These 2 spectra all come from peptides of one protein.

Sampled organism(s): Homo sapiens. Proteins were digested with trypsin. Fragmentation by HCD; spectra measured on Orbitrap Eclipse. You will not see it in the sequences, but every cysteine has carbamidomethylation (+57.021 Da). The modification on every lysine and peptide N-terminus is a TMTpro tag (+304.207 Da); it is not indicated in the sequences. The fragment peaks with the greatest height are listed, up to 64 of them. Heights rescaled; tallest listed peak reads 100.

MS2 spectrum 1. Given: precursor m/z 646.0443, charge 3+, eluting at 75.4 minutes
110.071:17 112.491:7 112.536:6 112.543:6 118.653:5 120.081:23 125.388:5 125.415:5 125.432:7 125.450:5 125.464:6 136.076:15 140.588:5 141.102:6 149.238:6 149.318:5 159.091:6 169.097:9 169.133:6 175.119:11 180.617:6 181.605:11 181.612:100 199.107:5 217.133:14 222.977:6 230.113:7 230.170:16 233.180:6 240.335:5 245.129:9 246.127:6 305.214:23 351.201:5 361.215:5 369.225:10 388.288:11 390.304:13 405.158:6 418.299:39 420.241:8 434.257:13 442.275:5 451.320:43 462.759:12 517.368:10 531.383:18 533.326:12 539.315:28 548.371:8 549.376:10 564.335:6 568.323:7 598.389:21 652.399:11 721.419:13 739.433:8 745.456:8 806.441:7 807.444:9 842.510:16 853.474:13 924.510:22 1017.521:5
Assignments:
ion	m/z
imm F	120.081
intact tag	305.214
y1	451.320
b2	539.315
y2	598.389
b3	652.399
b4-H2O	721.419
b4	739.433
y3	745.456
y4	842.510
b5	853.474
b6	924.510
Best hit: SFISNAVAPFFK [0.99]

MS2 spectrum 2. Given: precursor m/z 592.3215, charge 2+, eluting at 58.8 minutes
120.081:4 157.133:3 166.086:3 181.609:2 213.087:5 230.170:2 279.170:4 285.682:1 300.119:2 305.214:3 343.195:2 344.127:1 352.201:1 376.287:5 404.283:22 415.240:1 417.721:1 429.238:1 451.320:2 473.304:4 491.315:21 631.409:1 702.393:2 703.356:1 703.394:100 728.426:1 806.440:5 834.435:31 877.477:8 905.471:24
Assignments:
ion	m/z
imm F	120.081
y1	166.086
PD internal	213.087
y2	279.170
SPD internal	300.119
intact tag	305.214
PDM internal	344.127
a1	376.287
b1	404.283
b2-H2O	473.304
b2	491.315
b4	703.394
a5	806.440
b5	834.435
a6	877.477
b6	905.471
Best hit: VSPDMAIF [0.99]

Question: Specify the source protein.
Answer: Cytoplasmic dynein 1 heavy chain 1 (DYNC1H1, Q14204).